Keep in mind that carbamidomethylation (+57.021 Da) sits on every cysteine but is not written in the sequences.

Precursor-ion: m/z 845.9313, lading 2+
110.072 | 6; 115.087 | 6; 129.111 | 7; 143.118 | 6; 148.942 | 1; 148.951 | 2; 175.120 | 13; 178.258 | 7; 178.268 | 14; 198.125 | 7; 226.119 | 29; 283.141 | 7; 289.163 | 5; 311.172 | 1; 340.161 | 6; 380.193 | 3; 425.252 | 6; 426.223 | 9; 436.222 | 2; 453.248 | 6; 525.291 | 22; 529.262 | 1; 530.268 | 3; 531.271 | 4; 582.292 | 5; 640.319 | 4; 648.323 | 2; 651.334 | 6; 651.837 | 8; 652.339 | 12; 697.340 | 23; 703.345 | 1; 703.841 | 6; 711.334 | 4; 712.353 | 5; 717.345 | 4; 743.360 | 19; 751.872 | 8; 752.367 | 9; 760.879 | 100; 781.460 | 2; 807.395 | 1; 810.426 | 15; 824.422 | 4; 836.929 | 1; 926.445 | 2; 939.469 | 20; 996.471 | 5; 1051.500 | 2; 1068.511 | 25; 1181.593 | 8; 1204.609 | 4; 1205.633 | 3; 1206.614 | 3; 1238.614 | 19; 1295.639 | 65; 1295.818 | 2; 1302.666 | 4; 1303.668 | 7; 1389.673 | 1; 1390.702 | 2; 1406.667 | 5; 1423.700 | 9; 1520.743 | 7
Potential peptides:
1) GLPQGGLEELGDVHNR [near certain]
Chemical formula: C71H115N23O25
Error: +2.7 ppm
Protein: DNA topoisomerase 4 subunit B (parE, Q2K867)
Organism: Rhizobium etli
Observed mass: 1689.848 Da
Order not shown by the fragments: G1-L2
Peak labels: 175.120 [y1], 289.163 [y2], 426.223 [y3], 525.291 [y4], 640.319 [y5], 697.340 [y6], 810.426 [y7], 939.469 [y8], 1068.511 [y9], 1181.593 [y10], 1238.614 [y11], 1295.639 [y12], 648.323 [y12++], 1423.700 [y13], 712.353 [y13++], 1520.743 [y14], 760.879 [y14++], 453.248 [b5], 582.292 [y10-H2O++], 1406.667 [y13-NH3], 703.345 [y13-H2O++], 703.841 [y13-NH3++], 751.872 [y14-H2O++], 752.367 [y14-NH3++], 436.222 [b5-NH3], 143.118 [a2], 425.252 [a5], 836.929 [p-H2O++], 198.125 [int PQ-CO], 226.119 [int PQ], 283.141 [int PQG], 340.161 [int PQGG], 110.072 [Imm-H]

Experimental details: Species: Rhizobium etli CFN 42. Conditions of this sample: strain: CFN42; material: bacteroids from root nodules; setting: symbiosis with Phaseolus vulgaris; time: 18 days post-inoculation. Enzymatic digestion was performed using trypsin. Peptides were fragmented with HCD and the spectra were recorded on LTQ.